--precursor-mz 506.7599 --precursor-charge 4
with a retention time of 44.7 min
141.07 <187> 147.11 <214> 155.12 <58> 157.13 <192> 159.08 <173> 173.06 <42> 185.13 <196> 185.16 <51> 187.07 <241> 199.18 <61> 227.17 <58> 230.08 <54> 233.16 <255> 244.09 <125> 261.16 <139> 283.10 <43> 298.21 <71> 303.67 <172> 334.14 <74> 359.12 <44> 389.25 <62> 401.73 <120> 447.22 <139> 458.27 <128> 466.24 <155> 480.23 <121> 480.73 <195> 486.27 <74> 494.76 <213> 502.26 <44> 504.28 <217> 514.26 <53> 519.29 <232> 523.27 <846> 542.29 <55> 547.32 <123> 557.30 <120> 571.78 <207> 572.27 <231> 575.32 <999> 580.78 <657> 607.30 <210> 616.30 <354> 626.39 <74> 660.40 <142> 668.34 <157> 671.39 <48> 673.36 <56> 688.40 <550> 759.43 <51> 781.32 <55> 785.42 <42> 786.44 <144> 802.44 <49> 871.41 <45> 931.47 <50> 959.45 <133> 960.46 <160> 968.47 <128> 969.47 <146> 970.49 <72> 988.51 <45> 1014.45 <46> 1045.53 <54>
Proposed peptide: KLFDALAD[+57.0215]GGEVTMPFQK
Certainty: 0.80
Could also be: KLFDALADGGE[+57.0215]VTMPFQK (0.05)
The site of the modification is ambiguous.
Observed mass: 2023.010 Da
Labelled peaks (best match):
147.11 y1
244.09 internal GGE
334.14 internal FDA
389.25 b3
447.22 internal LFDA
466.24 b8++
486.27 b4-H2O
494.76 b9++
502.26 prec-H2O++++
504.28 b4
514.26 b10-H2O++
519.29 y4
523.27 b10++
557.30 b5-H2O
575.32 b5
688.40 b6
759.43 b7
970.49 b9-H2O
988.51 b9
1045.53 b10

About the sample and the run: Sample: Burkholderia sp. H5.7(2011). Conditions of this sample: strain: SRS-46; genome: SAMN08567954; material: cells; treatment: untreated (no uranium); dose: 0 µM uranium; time: 1 day; medium: 4 M medium with 0.04% yeast extract. Cleavage enzyme: trypsin. Instrument used: Q Exactive.